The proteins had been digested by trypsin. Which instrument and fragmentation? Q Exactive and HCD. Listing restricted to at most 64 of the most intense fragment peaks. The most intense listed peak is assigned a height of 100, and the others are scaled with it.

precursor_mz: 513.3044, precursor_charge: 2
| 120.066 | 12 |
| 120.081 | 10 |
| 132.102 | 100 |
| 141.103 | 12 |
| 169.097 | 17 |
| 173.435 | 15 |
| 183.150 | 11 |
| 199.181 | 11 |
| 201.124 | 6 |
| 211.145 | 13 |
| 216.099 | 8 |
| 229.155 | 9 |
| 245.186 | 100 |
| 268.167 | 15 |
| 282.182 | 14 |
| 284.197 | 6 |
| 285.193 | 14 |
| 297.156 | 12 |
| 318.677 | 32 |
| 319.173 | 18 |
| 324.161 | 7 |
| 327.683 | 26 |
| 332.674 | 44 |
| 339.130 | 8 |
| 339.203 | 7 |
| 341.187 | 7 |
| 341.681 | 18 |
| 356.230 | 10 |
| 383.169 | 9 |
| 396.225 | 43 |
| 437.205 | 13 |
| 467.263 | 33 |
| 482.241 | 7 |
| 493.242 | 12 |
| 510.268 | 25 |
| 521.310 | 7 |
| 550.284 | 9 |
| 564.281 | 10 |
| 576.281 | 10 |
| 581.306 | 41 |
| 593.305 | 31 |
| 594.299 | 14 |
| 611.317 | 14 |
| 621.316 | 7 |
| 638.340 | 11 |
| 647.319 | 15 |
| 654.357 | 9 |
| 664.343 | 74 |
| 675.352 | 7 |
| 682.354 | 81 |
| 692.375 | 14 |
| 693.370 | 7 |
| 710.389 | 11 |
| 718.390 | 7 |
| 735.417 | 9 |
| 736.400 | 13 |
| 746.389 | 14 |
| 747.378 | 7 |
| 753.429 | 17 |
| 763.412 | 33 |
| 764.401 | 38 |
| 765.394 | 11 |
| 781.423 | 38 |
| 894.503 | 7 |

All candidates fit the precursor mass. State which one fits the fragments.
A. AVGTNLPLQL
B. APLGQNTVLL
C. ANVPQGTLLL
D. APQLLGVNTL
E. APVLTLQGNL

B
b and y ions with a match: 2 for A, 10 for B, 5 for C, 4 for D and 4 for E.

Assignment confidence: 0.99
Peak annotations:
132.10,y1
141.10,a2
169.10,b2
183.15,internal PL-CO
201.12,internal TV
211.15,internal PL
216.10,internal NT
245.19,y2
268.17,internal PLG
282.18,b3
339.20,b4
396.23,internal PLGQ
467.26,b5
510.27,internal PLGQN
564.28,b6-NH3
581.31,b6
611.32,internal PLGQNT
654.36,a7
664.34,b7-H2O
682.35,b7
753.43,a8
763.41,b8-H2O
764.40,b8-NH3
781.42,b8
894.50,b9